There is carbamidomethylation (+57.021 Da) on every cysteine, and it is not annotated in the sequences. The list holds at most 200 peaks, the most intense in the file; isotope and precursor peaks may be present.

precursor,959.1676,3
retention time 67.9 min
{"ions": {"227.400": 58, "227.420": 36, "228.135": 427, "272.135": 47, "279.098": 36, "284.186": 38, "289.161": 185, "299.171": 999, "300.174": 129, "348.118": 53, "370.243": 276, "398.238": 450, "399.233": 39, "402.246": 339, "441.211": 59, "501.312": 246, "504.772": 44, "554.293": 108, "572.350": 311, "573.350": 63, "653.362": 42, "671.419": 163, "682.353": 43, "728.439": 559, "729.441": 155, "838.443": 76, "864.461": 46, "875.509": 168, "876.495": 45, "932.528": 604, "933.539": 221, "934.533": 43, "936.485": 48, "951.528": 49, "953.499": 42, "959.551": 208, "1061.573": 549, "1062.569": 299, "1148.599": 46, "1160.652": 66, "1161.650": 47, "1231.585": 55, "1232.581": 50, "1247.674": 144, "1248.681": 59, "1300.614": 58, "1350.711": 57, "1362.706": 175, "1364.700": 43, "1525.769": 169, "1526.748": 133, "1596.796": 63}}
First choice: VQAVPNTQLGASLAYDSVEGFGVAVLNR (99%)
PTMs: none
Chemical formula: C127H203N35O41
Calculated monoisotopic mass: 2874.4876 Da
Precursor mass error: -2.3 ppm
Protein: Lipoprotein (MXAN_1342, Q1DCM4)
Observed mass: 2874.481 Da
Residues the ladder does not order: V1-Q2, P5-Q8, G10-L13, N27-R28
Assignments:
  228.14 b2
  272.14 y2-NH3
  279.10 internal YD
  289.16 y2
  299.17 b3
  300.17 b3 M+1
  370.24 a4
  398.24 b4
  402.25 y3
  441.21 internal PNTQ
  501.31 y4
  554.29 internal PNTQL
  572.35 y5
  573.35 y5 M+1
  671.42 y6
  728.44 y7
  729.44 y7 M+1
  838.44 b8
  875.51 y8
  932.53 y9
  933.54 y9 M+1
  951.53 b9
  953.50 precursor-NH3+++
  1061.57 y10
  1062.57 y10 M+1
  1148.60 b12-H2O
  1160.65 y11
  1161.65 y11 M+1
  1247.67 y12
  1248.68 y12 M+1
  1362.71 y13
  1525.77 y14
  1596.80 y15

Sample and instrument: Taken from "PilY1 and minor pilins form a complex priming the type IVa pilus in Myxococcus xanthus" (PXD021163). The material is from Myxococcus xanthus DK 1622. Recorded for this sample: strain: DK1622 derivative. The digestion used trypsin. MS/MS acquired on Q Exactive.